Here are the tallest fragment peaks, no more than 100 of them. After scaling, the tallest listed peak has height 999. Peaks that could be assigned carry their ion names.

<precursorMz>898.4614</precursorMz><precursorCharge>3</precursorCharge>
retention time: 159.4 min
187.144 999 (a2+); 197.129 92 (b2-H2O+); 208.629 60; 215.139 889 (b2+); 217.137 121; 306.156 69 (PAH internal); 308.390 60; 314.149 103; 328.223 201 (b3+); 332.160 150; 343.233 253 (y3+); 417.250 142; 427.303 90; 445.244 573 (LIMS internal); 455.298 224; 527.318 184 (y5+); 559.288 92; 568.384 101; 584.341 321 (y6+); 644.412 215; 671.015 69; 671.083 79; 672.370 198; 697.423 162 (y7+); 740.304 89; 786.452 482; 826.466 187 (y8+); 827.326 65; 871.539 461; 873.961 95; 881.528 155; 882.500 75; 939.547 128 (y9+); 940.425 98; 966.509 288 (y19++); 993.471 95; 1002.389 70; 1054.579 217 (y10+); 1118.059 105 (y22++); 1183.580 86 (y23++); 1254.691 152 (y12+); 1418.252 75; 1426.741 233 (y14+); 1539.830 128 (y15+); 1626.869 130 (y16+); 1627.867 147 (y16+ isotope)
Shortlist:
1) TLIMSTDPAHSLGDSLDIELGPSPVK (0.99)
PTMs: none | Elemental formula: C117H193N29O41S | Theoretical neutral mass: 2692.3629 Da | Error: -0.2 ppm | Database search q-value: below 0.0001 | Source protein: arsenite-transporting ATPase (CT0980, Q8KDR5) | Residues: 32-57 | Protein's organism: Chlorobaculum tepidum | Measured neutral mass: 2692.362 Da | Order not fixed by the main ion series: T1-L2, S5-D7, P8-H10, G13-D14, S15-L16, P22-S23, P24-K26

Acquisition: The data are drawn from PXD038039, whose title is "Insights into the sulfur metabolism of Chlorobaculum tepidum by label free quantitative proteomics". Sample from Chlorobaculum tepidum TLS. The sample: material: whole cell lysate; time: 40 hours post incubation. Enzyme used for proteolysis: trypsin. For these spectra the fragmentation method was HCD.